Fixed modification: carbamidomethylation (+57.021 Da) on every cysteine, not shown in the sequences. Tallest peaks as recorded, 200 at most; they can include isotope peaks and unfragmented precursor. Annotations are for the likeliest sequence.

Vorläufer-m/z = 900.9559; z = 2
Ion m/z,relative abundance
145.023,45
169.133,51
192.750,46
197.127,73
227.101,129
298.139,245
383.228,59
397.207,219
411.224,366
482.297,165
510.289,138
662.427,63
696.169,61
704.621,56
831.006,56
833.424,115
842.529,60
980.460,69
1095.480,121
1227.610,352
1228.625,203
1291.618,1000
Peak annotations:
y8 833.424
y9 980.460
y10 1095.480
y12 1291.618
b2 197.127
b4 397.207
b5 510.289
y12-CH4SO 1227.610
a2 169.133
a5 482.297
PE internal 227.101
PEA internal 298.139
PEAL internal 411.224
Possible identities:
1. VPEALPVDM[Oxidation]PSSTVQSK, probability 0.90
Molecular formula: C77H129N19O28S; Backbone bonds with an ion: 6 of 16; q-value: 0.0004; Neutral mass: 1799.897 Da; Residues the ladder does not order: V1-P2, E3-A4, P6-V7, P10-K17

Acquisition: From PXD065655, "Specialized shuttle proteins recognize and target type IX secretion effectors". In terms of species, the sample is from Flavobacterium johnsoniae. Sample details: strain: CJ1827 (streptomycin-resistant derivative of ATCC 17061); material: cell lysate; medium: Casitone Yeast Extract (CYE); extract: anti-GFP co-immunoprecipitation after DSSO cross-linking. The digesting enzyme was trypsin. Acquisition was done on Q Exactive Plus. The peak lists were processed by MaxQuant, which moves fragments of known charge to their 1+ m/z.